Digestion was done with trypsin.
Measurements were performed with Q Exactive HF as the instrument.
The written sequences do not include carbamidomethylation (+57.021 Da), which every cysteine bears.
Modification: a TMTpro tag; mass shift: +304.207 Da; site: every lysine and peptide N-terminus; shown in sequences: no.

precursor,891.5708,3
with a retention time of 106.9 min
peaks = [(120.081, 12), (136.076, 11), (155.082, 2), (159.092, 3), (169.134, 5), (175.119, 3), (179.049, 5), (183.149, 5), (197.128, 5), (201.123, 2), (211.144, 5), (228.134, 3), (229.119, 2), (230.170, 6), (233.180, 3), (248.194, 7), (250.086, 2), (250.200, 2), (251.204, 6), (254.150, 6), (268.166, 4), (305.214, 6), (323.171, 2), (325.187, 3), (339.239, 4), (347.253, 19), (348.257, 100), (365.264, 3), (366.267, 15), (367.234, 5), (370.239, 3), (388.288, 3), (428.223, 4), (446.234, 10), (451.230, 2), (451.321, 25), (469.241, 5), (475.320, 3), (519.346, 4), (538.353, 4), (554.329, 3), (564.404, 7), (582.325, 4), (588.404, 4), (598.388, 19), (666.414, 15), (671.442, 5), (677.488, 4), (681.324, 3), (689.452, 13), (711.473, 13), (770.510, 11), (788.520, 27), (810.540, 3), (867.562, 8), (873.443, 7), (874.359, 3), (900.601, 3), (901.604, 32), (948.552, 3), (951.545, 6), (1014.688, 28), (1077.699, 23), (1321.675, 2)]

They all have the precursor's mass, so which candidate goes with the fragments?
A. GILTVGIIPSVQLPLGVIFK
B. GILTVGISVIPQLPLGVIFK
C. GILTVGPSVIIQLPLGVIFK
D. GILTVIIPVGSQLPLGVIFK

Best fit: D
Matched fragment ions of the b and y series: 10 for A, 10 for B, 10 for C and 12 for D.

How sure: 99%
Fragment annotation: {"451.321": "y1", "598.388": "y2", "711.473": "y3", "810.540": "y4", "867.562": "y5", "1077.699": "y7", "475.320": "b2", "588.404": "b3", "689.452": "b4", "788.520": "b5", "901.604": "b6", "1014.688": "b7", "671.442": "b4-H2O", "770.510": "b5-H2O", "254.150": "PVG internal", "268.166": "PLG internal", "367.234": "IPVG internal", "469.241": "PVGSQ internal", "582.325": "PVGSQL internal", "120.081": "F immonium", "305.214": "tag ion"}